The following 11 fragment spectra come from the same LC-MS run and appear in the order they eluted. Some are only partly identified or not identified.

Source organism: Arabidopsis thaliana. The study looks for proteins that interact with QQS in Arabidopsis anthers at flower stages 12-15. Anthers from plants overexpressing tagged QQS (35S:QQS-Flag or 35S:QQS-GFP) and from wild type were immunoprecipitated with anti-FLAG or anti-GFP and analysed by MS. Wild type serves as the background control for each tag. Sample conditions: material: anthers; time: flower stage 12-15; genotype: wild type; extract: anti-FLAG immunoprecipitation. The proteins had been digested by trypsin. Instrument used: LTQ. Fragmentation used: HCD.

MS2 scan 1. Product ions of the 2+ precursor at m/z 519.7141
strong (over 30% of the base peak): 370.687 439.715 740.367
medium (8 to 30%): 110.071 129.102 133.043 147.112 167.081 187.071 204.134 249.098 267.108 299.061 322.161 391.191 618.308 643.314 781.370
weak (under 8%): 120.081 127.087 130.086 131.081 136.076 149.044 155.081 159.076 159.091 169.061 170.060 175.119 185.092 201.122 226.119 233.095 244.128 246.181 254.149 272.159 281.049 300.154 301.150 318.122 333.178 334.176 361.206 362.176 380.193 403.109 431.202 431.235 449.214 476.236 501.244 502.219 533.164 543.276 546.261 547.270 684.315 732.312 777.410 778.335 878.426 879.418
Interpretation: EMC[Carbamidomethyl]AADDVK, probability 0.90
Bonds covered: 7 of 8
Order not shown by the fragments: E1-M2
Fragment assignments: y1 147.112 | y2 246.181 | y3 361.206 | y4 476.236 | y5 547.270 | y6 618.308 | y7 778.335 | y1-H2O 129.102 | y1-NH3 130.086 | b3-H2O 403.109 | a2 233.095 | imm C(cam) 133.043

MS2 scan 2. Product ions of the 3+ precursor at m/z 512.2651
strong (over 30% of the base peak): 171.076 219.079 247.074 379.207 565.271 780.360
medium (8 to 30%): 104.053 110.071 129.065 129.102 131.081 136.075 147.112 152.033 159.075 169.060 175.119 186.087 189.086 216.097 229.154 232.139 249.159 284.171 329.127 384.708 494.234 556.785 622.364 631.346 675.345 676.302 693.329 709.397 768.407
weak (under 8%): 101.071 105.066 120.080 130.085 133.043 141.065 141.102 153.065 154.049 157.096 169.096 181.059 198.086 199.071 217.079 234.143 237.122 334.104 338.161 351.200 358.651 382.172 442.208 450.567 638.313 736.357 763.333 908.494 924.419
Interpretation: GQPAC[Carbamidomethyl]LAQSPQLHK, probability 0.90
Bonds covered: 6 of 13
Order not shown by the fragments: G1-Q2, P3-L6, A7-Q8, P10-L12
Fragment assignments: y1 147.112 | y2 284.171 | y5 622.364 | y6 709.397 | y8 908.494 | y12++ 675.345 | y12+++ 450.567 | b2 186.087 | y1-H2O 129.102 | y1-NH3 130.085 | b2-NH3 169.060 | imm Q 101.071 | imm H 110.071 | imm C(cam) 133.043

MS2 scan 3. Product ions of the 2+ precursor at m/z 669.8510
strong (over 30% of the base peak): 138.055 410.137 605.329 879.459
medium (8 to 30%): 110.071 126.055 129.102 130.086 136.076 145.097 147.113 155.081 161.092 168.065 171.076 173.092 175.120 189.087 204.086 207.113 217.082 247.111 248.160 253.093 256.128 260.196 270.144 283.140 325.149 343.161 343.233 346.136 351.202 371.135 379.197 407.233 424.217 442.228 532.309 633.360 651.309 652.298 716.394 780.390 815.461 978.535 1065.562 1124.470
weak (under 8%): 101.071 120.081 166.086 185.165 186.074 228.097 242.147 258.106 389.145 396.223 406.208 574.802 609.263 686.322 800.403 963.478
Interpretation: ATTSVVM[Oxidation]TGNLTK, probability 0.99
Bonds covered: 9 of 12
Order not shown by the fragments: A1-T2, G9-L11
Fragment assignments: y1 147.113 | y2 248.160 | y5 532.309 | y6 633.360 | y7 780.390 | y8 879.459 | y9 978.535 | y10 1065.562 | b2 173.092 | y1-H2O 129.102 | y1-NH3 130.086 | y3-H2O 343.233 | y7-CH4SO 716.394 | y8-CH4SO 815.461 | y11-H2O++ 574.802 | b2-H2O 155.081 | b3-H2O 256.128 | b4-H2O 343.161 | b5-H2O 442.228 | a2 145.097

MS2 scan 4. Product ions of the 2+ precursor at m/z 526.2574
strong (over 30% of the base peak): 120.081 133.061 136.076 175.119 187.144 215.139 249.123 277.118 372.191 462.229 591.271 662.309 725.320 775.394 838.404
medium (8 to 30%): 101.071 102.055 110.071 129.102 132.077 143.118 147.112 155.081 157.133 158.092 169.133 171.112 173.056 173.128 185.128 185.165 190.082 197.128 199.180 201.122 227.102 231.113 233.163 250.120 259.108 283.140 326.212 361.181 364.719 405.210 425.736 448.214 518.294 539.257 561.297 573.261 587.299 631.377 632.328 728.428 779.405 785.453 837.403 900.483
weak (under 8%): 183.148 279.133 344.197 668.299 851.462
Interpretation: EFLAETADR, probability 0.99
Bonds covered: 6 of 8
Order not shown by the fragments: E1-F2, A7-D8
Fragment assignments: y1 175.119 | y3 361.181 | y4 462.229 | y5 591.271 | y6 662.309 | y7 775.394 | b2 277.118 | y1-NH3 158.092 | y5-H2O 573.261 | b2-H2O 259.108 | b3-H2O 372.191 | a1 102.055 | a2 249.123 | imm F 120.081
Likely also present: KKPEPVDGPLLTER (3+), giving y3 405.210 | y4 518.294 | y5 631.377 | y6 728.428 | y7 785.453 | b8 851.462 | y8 900.483

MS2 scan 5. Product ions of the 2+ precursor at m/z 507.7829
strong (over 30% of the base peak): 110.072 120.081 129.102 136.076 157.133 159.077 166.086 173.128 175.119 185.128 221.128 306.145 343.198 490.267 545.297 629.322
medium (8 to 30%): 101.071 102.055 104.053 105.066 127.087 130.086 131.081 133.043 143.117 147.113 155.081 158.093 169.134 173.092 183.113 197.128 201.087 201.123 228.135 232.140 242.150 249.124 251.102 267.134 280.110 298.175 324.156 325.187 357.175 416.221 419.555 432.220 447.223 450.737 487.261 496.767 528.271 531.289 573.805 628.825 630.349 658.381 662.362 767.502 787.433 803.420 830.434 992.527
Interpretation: LNELLAEGR, probability 0.90
Bonds covered: 6 of 8
Order not shown by the fragments: L1-N2, A6-E7
Fragment assignments: y1 175.119 | y2 232.140 | y4 432.220 | y5 545.297 | y6 658.381 | y7 787.433 | b2 228.135 | b3 357.175 | y1-NH3 158.093 | y5-NH3 528.271 | imm E 102.055

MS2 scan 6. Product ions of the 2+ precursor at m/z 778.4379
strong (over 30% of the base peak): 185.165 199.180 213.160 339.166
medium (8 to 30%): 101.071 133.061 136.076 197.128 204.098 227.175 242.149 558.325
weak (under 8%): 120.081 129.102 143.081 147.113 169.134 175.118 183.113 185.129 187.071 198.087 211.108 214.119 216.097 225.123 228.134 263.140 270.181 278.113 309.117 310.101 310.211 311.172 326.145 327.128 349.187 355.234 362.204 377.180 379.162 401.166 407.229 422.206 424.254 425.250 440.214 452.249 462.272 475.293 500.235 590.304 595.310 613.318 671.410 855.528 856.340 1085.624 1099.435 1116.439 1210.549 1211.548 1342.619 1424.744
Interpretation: AAQSLTEAIIPVSQK, probability 0.90
Bonds covered: 7 of 14
From protein: Carbon catabolite repressor protein 4 homolog 1 (CCR4-1, Q8W0Z9)
Protein positions: 362-376
Order not shown by the fragments: Q3-L5, T6-E7, A8-I9, P11-V12, S13-Q14
Fragment assignments: y1 147.113 | y3 362.204 | y5 558.325 | y6 671.410 | y8 855.528 | y10 1085.624 | b2 143.081 | y1-H2O 129.102 | imm Q 101.071

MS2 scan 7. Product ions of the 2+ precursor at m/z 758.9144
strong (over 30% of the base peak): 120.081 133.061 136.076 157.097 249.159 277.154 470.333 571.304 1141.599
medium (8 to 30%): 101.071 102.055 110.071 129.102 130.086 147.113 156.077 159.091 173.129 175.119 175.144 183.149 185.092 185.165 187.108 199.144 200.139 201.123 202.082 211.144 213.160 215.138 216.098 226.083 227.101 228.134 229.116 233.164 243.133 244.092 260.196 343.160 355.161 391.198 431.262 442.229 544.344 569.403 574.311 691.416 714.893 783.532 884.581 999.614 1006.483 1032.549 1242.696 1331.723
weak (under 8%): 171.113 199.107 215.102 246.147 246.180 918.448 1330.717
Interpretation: LYVPEELVHVYR, probability 0.90
Bonds covered: 4 of 11
Order not shown by the fragments: L1-Y2, P4-V8, H9-Y11
Fragment assignments: y1 175.119 | y4 574.311 | y9 1141.599 | y9++ 571.304 | b2 277.154 | a2 249.159 | imm E 102.055 | imm H 110.071 | imm Y 136.076

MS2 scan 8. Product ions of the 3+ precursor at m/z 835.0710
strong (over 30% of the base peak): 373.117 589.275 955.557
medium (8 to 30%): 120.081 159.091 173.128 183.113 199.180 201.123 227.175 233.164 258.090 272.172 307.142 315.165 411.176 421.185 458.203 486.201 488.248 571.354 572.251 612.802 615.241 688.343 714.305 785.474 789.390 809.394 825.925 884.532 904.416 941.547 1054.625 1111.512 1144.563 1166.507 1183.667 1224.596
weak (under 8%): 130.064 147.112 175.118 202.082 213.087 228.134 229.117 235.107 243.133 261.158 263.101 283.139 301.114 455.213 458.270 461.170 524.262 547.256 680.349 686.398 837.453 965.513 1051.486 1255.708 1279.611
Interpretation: SWHLGVETSNIIDFDTVPANC[Carbamidomethyl]K, probability 0.99
Bonds covered: 15 of 21
Order not shown by the fragments: S1-H3, G5-V6, T8-N10, P18-A19
Fragment assignments: y1 147.112 | y2 307.142 | y3 421.185 | y5 589.275 | y6 688.343 | y7 789.390 | y8 904.416 | y9 1051.486 | y10 1166.507 | b3 411.176 | b4 524.262 | b6 680.349 | b7 809.394 | b10 1111.512 | b11 1224.596 | b11++ 612.802 | y5-NH3 572.251 | b10-H2O++ 547.256 | internal-PAN 283.139 | internal-SNI 315.165 | imm F 120.081 | imm W 159.091
Likely also present: C[Carbamidomethyl]PDIEVAVVDISVPR (2+), giving y1 175.118 | b2 258.090 | y2 272.172 | b3 373.117 | y4 458.270 | b4 486.201 | y5 571.354 | b5 615.241 | y9 955.557 | y10 1054.625 | y11 1183.667

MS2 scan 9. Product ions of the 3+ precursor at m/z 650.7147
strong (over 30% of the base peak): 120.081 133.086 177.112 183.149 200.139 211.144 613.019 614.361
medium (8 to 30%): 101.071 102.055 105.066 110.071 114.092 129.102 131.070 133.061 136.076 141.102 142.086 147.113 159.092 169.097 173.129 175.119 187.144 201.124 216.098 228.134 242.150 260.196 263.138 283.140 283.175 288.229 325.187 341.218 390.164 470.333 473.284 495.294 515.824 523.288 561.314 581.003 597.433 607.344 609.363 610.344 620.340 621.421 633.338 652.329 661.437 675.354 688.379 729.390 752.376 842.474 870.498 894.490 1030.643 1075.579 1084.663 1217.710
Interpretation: LPPGPTGLPLIGNLHQLGR, probability 0.80 or LPPGPTGLPIIGNLHQLGR, probability 0.10
These differ only by I and L, which have the same mass.
Fragment assignments for the leading candidate: y1 175.119 | y4 473.284 | y5 610.344 | y8 894.490 | y11 1217.710 | y11++ 609.363 | y17++ 870.498 | y18+++ 613.019 | b2 211.144 | b7 620.340 | a2 183.149 | imm Q 101.071 | imm H 110.071

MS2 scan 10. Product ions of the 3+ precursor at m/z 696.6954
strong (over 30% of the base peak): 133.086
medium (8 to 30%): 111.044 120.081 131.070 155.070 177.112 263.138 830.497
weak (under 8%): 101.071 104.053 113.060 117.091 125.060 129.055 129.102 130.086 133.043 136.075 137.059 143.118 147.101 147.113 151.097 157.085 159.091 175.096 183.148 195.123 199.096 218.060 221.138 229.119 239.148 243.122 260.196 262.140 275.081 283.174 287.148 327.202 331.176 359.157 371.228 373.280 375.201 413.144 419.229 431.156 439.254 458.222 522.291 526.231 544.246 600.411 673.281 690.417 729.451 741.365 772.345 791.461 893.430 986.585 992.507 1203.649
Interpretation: EDWLEVLGC[Carbamidomethyl]GVTEQVILK, probability 0.99
Bonds covered: 12 of 17
Order not shown by the fragments: E1-W3, G8-C9, G10-V11, Q14-V15
Fragment assignments: y1 147.113 | y2 260.196 | y3 373.280 | y5 600.411 | y6 729.451 | y7 830.497 | y9 986.585 | y11 1203.649 | b3 431.156 | b4 544.246 | b5 673.281 | b6 772.345 | y1-H2O 129.102 | y1-NH3 130.086 | b3-H2O 413.144 | b4-H2O 526.231 | imm Q 101.071 | imm C(cam) 133.043 | imm W 159.091

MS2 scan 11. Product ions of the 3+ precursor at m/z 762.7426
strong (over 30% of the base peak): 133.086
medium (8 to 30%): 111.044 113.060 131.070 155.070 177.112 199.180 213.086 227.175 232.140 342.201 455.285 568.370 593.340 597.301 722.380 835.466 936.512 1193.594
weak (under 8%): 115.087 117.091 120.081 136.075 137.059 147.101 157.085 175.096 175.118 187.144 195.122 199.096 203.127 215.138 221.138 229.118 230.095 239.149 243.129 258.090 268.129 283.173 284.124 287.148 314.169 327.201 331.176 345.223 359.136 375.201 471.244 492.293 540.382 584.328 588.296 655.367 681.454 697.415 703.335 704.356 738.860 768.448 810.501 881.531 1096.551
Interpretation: LLLDLLEAPDPC[Carbamidomethyl]TLETFLGR, probability 0.99
Bonds covered: 16 of 19
Order not shown by the fragments: L3-D4, P9-D10
Fragment assignments: y1 175.118 | y2 232.140 | y3 345.223 | y4 492.293 | y5 593.340 | y6 722.380 | y7 835.466 | y8 936.512 | y9 1096.551 | y10 1193.594 | y10++ 597.301 | y12++ 703.335 | y13++ 738.860 | b2 227.175 | b4 455.285 | b5 568.370 | b6 681.454 | b7 810.501 | b8 881.531 | y10-H2O++ 588.296 | a2 199.180 | internal-APD 284.124 | internal-LEA 314.169 | internal-LLD 342.201 | internal-PC[Carbamidomethyl]T 359.136 | internal-DLLE 471.244 | imm F 120.081